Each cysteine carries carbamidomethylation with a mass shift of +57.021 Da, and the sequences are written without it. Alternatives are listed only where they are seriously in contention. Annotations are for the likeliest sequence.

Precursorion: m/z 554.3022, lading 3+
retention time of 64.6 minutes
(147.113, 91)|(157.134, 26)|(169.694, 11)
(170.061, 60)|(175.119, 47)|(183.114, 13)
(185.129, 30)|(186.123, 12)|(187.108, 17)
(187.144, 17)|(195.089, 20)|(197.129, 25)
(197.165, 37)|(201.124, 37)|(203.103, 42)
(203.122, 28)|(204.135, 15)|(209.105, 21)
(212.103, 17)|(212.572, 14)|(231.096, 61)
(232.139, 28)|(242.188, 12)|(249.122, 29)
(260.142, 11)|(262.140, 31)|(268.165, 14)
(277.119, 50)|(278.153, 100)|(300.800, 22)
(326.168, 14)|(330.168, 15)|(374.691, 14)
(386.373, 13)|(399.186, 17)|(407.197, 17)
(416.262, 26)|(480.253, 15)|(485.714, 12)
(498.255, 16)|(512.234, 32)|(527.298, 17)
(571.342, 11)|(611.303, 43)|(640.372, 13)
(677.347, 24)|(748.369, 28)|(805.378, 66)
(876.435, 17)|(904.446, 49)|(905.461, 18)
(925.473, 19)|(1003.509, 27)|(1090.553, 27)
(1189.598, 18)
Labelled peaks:
147.113 y1 +K
262.140 y2 +D
512.234 y4 +SY
611.303 y5 +V
748.369 y6 +H
374.691 y6^2+
805.378 y7 +G
904.446 y8 +V
1003.509 y9 +V
1090.553 y10 +S
1189.598 y11 +V
242.188 b2 +KI
571.342 b5 +TEV
407.197 y3-18
640.372 b6-18
330.168 internal TEV
Proposed peptides:
#1 KITEVSVVGHVSYDK, 0.99
Calculated monoisotopic mass: 1659.8832 Da; Precursor error: +1.0 ppm; From protein: Apolipoprotein B-100 (Apob, Q7TMA5); Position in protein: 1088-1102

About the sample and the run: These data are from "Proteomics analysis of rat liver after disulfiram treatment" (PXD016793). Source species: Rattus norvegicus. The study asks how long-term dietary disulfiram changes the liver proteome in relation to its anti-obesity effects. Male Sprague-Dawley rats were fed standard diet alone or supplemented with a low or high dose of disulfiram for 12 weeks (8 per group). Livers were analysed by label-free proteomics. Experimental condition: strain: Sprague-Dawley; material: liver; treatment: none (standard diet alone); dose: 0 mg/kg body weight; medium: standard diet; time: 12 weeks. Digest: trypsin. These are HCD spectra acquired on Q Exactive.